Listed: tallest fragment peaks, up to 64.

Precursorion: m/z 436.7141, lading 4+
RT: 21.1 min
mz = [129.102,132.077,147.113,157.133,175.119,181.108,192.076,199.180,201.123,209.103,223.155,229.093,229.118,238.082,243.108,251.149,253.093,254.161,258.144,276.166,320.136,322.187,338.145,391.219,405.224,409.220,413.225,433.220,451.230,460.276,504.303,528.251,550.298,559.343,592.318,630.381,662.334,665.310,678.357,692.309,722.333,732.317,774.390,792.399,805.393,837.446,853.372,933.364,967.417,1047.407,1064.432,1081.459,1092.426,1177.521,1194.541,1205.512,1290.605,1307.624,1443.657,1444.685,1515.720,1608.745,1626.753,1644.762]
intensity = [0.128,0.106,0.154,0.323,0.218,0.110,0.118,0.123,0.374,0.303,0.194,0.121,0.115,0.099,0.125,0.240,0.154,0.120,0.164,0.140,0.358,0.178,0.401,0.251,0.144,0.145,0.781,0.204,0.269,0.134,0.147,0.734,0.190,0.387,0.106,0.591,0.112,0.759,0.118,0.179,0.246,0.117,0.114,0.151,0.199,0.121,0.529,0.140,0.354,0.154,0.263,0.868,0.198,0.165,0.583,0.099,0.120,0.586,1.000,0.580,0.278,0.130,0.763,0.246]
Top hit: VEAHLINNMGHDHTR
Assignment confidence: almost certain, 99%
Modified residues: none | Formula: C72H114N26O23S | Calculated mass: 1742.8271 Da | Bonds covered: 14 of 14 | Protein match: Uncharacterized leukocidin-like protein 1 (SAV2004, Q99SN8) | Position in protein: 199-213 | Observed mass: 1742.827 Da | Order not fixed by the main ion series: none
Peak labels: 175.119 = y1, 181.108 = internal-AH-CO, 201.123 = a2, 209.103 = internal-AH, 223.155 = internal-HL-CO, 229.093 = internal-NN, 229.118 = b2, 251.149 = internal-HL, 253.093 = internal-HD, 276.166 = y2, 320.136 = internal-EAH-H2O, 322.187 = internal-AHL, 338.145 = internal-EAH, 413.225 = y3, 451.230 = internal-EAHL, 528.251 = y4, 550.298 = b5, 665.310 = y5, 722.333 = y6, 853.372 = y7, 967.417 = y8, 1064.432 = y9-NH3, 1081.459 = y9, 1177.521 = y10-NH3, 1194.541 = y10, 1290.605 = y11-NH3, 1307.624 = y11, 1444.685 = y12, 1515.720 = y13, 1626.753 = y14-H2O, 1644.762 = y14

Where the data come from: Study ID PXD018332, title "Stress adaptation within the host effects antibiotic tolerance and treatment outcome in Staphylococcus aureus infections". The analysed material came from Staphylococcus aureus. The sample: extract: insoluble protein fraction, trypsin digest. Proteolysis was carried out with trypsin. Instrument | Q Exactive.